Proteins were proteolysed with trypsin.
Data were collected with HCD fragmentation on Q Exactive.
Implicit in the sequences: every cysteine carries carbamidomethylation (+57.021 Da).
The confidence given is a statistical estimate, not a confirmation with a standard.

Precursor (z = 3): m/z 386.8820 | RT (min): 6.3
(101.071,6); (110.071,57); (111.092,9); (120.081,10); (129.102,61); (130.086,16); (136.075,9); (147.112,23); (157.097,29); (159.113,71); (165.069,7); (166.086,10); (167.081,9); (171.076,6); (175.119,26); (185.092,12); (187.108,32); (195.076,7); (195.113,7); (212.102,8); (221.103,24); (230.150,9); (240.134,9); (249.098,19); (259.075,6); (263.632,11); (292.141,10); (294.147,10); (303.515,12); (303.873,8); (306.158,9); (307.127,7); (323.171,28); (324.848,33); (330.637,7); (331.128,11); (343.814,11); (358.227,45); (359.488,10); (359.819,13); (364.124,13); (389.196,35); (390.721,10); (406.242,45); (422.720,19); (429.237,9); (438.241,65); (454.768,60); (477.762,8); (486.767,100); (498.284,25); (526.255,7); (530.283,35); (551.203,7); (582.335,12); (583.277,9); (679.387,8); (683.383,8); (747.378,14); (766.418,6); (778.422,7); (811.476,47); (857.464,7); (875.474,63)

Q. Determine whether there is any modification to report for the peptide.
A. Yes, record oxidation on M9.

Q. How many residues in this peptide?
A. Residue count: 10.

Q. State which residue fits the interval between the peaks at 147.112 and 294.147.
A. Measured gap 147.035 versus residue mass 147.035: a match to methionine (M) with oxidation.

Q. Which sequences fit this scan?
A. VSPPKRAEM(+15.99)K, 0.99

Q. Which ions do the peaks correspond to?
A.
mz,ion
129.102,y1-H2O
130.086,y1-NH3
147.112,y1
159.113,a2
187.108,b2
230.150,y2-CH4SO
294.147,y2
324.848,y8 3+
406.242,y7-CH4SO 2+
429.237,y7-H2O 2+
438.241,y7 2+
454.768,y8-CH4SO 2+
477.762,y8-H2O 2+
486.767,y8 2+
498.284,y9-CH4SO 2+
530.283,y9 2+
582.335,PKRAE internal
679.387,PPKRAE internal
778.422,y6
811.476,y7-CH4SO
857.464,y7-H2O
875.474,y7